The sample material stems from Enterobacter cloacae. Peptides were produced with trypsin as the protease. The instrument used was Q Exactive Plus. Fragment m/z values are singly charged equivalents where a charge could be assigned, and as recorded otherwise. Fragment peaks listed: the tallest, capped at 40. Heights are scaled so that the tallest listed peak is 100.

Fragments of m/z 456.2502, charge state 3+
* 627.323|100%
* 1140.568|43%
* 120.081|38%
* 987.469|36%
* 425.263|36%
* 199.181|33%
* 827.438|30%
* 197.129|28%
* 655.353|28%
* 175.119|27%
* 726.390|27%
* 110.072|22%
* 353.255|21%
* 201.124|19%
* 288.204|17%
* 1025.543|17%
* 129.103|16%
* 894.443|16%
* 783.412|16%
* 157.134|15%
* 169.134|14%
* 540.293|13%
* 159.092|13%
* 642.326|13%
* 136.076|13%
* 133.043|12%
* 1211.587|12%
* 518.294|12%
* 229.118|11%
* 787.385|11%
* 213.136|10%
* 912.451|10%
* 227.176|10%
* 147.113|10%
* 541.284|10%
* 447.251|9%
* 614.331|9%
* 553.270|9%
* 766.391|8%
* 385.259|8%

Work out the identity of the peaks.
175.119 [y1], 288.204 [y2], 518.294 [y4], 655.353 [y5], 783.412 [y6], 912.451 [y7], 1025.543 [y8], 1140.568 [y9], 627.323 [y10^2], 227.176 [b2], 766.391 [y6-NH3], 894.443 [y7-H2O], 199.181 [a2], 201.124 [int(LD-CO)], 229.118 [int(LD)], 110.072 [Imm-H]

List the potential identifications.
LLDLEQHETLR (prob. 0.99)

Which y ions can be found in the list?
y1, y2, y4, y5, y6, y7, y8, y9 and y10.

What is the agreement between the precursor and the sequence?
Calculated m/z 456.2490 implies an error of +2.6 ppm.

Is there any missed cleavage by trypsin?
None were missed.

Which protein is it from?
L-lysine 2,3-aminomutase (epmB, A0A7H8UAB3), residues 32 to 42.